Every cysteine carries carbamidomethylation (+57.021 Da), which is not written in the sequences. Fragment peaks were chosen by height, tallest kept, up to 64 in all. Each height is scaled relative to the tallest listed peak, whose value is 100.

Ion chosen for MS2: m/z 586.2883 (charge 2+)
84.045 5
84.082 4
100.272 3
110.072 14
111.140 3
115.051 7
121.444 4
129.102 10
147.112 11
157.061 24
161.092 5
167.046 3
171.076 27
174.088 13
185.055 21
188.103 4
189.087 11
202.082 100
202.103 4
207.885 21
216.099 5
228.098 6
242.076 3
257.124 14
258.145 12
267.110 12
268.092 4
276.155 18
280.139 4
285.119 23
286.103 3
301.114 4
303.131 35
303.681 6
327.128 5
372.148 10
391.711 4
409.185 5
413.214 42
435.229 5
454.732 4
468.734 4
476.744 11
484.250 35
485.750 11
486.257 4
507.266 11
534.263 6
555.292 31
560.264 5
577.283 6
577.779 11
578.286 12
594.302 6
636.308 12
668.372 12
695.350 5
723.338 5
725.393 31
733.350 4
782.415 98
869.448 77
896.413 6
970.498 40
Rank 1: SNTSGGLAAHEK
Certainty: very high
Calculated mass: 1170.5629 Da | Share of listed intensity explained: 81% | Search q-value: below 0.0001 | Observed mass: 1170.562 Da | Residues the ladder does not order: S1-N2
Interpreted peaks: {"imm(E-H2O)": 84.045, "imm(K-NH3)": 84.082, "imm(H)": 110.072, "int. GG": 115.051, "y1-H2O": 129.102, "y1": 147.112, "int. TS-CO": 161.092, "int. TS-H2O": 171.076, "a2": 174.088, "b2-NH3": 185.055, "int. NT-CO": 188.103, "int. TS": 189.087, "b2": 202.082, "int. NT": 216.099, "y2-H2O": 258.145, "int. HE": 267.110, "y2": 276.155, "int. AAH": 280.139, "b3-H2O": 285.119, "b3-NH3": 286.103, "b3": 303.131, "b4-H2O": 372.148, "y8++": 391.711, "int. AAHE": 409.185, "y3": 413.214, "y9++": 435.229, "y10-H2O++": 476.744, "y4": 484.250, "y10++": 485.750, "y11-NH3++": 534.263, "y5": 555.292, "precursor-H2O++": 577.283, "precursor-NH3++": 577.779, "y6": 668.372, "y7": 725.393, "y8": 782.415, "y9": 869.448, "b10": 896.413, "y10": 970.498}

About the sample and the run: Species of origin: Burkholderia sp. H5.7(2011). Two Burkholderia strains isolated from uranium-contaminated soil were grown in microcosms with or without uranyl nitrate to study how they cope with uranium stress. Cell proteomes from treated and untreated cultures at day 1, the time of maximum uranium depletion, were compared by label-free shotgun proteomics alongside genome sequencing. Sample details: strain: SRS-46; genome: SAMN08567954; material: cells; treatment: uranyl nitrate; dose: 1000 µM uranium; time: 1 day; medium: 4 M medium with 0.04% yeast extract. The sample was digested using trypsin. Source instrument: Q Exactive.